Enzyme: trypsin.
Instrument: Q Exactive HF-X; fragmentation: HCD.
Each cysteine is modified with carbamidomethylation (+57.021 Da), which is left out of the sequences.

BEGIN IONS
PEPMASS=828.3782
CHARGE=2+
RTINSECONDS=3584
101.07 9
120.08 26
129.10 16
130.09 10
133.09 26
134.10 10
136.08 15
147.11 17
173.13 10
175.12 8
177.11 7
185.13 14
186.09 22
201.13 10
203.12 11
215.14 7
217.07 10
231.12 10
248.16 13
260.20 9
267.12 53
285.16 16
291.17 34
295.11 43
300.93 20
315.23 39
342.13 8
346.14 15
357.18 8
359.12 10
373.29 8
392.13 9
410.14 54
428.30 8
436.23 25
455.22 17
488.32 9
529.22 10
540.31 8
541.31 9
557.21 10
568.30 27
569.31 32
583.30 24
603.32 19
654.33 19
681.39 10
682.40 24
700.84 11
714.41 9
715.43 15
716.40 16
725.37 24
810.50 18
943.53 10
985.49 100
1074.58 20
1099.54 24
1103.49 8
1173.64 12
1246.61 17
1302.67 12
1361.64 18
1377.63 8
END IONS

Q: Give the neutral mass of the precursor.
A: The value is 1654.742 Da, the product of (m/z − 1.00728) and 2.

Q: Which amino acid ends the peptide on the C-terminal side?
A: Lysine (K).

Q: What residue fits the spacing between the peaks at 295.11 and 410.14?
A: The gap comes to 115.03. The residue that fits is aspartate (D), residue mass 115.03.

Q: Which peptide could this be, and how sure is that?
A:
* M[Oxidation]FDFNPYAAFGMTK (confidence 0.99)

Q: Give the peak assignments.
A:
120.08	immonium F
129.10	y1-H2O
130.09	y1-NH3
136.08	immonium Y
147.11	y1
231.12	b2-CH4SO
248.16	y2
267.12	a2
295.11	b2
346.14	b3-CH4SO
392.13	b3-H2O
410.14	b3
436.23	y4
529.22	a4
557.21	b4
583.30	y5
654.33	y6
725.37	y7
985.49	y9
1099.54	y10
1246.61	y11
1361.64	y12

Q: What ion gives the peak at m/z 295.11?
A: The identity of the m/z 295.11 peak is b2: the first 2 residues (MF), charge 1+.

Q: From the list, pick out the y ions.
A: y1, y2, y4, y5, y6, y7, y9, y10, y11 and y12.

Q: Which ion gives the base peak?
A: Identity of m/z 985.49: y9 - the last 9 residues (PYAAFGMTK), charge 1+.